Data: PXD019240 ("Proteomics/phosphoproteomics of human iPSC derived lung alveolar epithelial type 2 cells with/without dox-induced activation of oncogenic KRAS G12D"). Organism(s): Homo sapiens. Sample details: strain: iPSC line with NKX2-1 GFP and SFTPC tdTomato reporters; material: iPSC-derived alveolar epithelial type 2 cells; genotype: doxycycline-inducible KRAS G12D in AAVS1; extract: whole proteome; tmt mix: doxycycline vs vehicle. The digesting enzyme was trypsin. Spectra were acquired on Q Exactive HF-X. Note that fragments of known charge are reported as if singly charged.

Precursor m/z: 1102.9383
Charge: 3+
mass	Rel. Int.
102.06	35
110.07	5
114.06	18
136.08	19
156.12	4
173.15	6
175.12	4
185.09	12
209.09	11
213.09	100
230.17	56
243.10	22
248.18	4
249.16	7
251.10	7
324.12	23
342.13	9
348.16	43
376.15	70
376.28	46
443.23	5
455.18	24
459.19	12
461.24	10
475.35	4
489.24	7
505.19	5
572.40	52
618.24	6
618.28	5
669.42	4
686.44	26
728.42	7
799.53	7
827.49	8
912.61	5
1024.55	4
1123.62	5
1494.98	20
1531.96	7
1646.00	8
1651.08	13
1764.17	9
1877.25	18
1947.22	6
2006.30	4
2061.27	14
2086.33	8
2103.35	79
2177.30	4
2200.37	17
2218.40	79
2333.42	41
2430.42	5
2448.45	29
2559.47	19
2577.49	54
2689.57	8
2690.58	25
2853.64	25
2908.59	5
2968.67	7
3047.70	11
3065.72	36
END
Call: [+42.0106]-AEPDYIEDDNPELIRPQK[+229.1629]LINPVK[+229.1629]
Certainty: 0.99
Modifications: acetylation on the N-terminus, a TMT 6/10/11-plex tag on K18 and a TMT 6/10/11-plex tag on K24 | Precursor error: +0.5 ppm | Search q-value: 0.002 | Source protein: Protein FAM107B (FAM107B, Q9H098) | Residues: 2-25 | Species: Homo sapiens
Peak labels: 102.06 -> E immonium, 114.06 -> b1+, 136.08 -> Y immonium, 230.17 -> tag ion, 243.10 -> b2+, 324.12 -> internal EPD-H2O, 342.13 -> internal EPD, 376.15 -> internal PDY, 376.28 -> y1+, 455.18 -> b4+, 475.35 -> y2+, 489.24 -> internal PDYI, 505.19 -> internal EPDY, 572.40 -> y3+, 618.24 -> b5+, 618.28 -> internal PDYIE, 669.42 -> y4-NH3+, 686.44 -> y4+, 799.53 -> y5+, 912.61 -> y6+, 1494.98 -> y9+, 1651.08 -> y10+, 1764.17 -> y11+, 1877.25 -> y12+, 2006.30 -> y13+, 2086.33 -> y14-NH3+, 2103.35 -> y14+, 2200.37 -> y15-NH3+, 2430.42 -> y17-NH3+, 2559.47 -> y18-NH3+, 2689.57 -> y19+, 2690.58 -> y19+ 13C, 3047.70 -> y22-NH3+